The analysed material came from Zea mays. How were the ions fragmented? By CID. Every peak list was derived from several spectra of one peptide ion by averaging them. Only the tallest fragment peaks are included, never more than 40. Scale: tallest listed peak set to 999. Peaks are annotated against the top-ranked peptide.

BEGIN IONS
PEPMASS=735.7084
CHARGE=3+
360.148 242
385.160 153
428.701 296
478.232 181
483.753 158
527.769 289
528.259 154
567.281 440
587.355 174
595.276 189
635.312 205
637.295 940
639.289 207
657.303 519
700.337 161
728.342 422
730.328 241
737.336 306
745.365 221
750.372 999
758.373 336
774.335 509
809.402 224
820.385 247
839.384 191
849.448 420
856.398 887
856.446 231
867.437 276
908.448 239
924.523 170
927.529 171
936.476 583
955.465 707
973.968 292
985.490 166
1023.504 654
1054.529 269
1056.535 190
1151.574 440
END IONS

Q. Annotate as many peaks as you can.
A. 637.295 = y5, 750.372 = y6, 849.448 = y7, 936.476 = y8, 1023.504 = y9, 1151.574 = y10, 657.303 = b6, 728.342 = b7, 856.398 = b8, 955.465 = b9, 1054.529 = b10, 567.281 = y10-H2O²⁺, 639.289 = b6-H2O, 700.337 = a7

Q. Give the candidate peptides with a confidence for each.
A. {"PSTEEIAQVVQSSVLPDMFK": 0.99}

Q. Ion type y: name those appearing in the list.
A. y5, y6, y7, y8, y9 and y10.

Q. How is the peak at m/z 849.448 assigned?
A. m/z 849.448 is due to y7, that is, the last 7 residues (VLPDMFK), charge 1+.

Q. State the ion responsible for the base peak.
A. Ion: y6. m/z: 750.372. Corresponds to the last 6 residues (LPDMFK), charge 1+.

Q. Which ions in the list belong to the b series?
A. b6, b7, b8, b9 and b10.